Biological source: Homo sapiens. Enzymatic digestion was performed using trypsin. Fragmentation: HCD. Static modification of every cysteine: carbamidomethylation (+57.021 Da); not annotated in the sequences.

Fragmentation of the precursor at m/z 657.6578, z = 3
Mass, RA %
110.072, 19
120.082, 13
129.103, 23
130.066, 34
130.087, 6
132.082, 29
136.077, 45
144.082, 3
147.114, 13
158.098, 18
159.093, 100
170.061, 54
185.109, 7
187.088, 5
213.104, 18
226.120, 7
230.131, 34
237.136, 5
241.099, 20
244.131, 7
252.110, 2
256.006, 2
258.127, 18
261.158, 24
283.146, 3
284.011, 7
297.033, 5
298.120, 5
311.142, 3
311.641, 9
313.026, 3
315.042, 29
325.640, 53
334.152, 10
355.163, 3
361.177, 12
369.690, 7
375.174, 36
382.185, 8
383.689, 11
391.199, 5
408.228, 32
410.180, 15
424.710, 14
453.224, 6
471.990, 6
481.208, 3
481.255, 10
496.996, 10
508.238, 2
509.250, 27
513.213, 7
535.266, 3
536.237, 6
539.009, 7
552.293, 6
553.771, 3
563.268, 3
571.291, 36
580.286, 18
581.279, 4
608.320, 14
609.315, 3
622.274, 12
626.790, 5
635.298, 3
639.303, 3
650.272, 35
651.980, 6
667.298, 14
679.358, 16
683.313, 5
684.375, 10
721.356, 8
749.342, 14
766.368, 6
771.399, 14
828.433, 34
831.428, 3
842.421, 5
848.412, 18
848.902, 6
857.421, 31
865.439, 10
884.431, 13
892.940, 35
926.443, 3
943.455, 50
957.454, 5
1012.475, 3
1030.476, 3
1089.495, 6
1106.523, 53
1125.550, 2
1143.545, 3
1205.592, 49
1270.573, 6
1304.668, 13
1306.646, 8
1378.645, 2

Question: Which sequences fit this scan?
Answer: WAGTNHVVYN[Deamidated]GSLYFNK, probability 0.99

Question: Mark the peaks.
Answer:
159.09 immonium W
1106.52 y9
325.64 b6-NH3++
943.46 y8
1205.59 y10
136.08 immonium Y
375.17 b7-NH3++
571.29 y4
892.94 y16++
650.27 b6-NH3
230.13 a2
828.43 y7
408.23 y3
857.42 y15++
261.16 y2
129.10 y1-H2O
110.07 immonium H
848.41 b8-NH3
258.13 b2
410.18 int GTNH
771.40 y6
667.30 b6
749.34 b7-NH3
424.71 b8-NH3++
884.43 y16-NH3++
147.11 y1
1304.67 y11
120.08 immonium F
383.69 b7++
684.38 y5
865.44 b8
334.15 b6++
721.36 y12++
244.13 y2-NH3
513.21 b5-NH3
848.90 y15-NH3++
1089.50 y9-NH3
766.37 b7
1270.57 b12-NH3
130.09 y1-NH3
651.98 prec-NH3+++
391.20 y3-NH3
237.14 int HV
553.77 y9++
311.14 int YF
1143.55 b10
635.30 b12-H2O++
639.30 a6
283.15 int YF-CO
926.44 y8-NH3
563.27 b10-H2O++
252.11 int NH

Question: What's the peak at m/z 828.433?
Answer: m/z 828.433 = y7; the last 7 residues (GSLYFNK), charge 1+.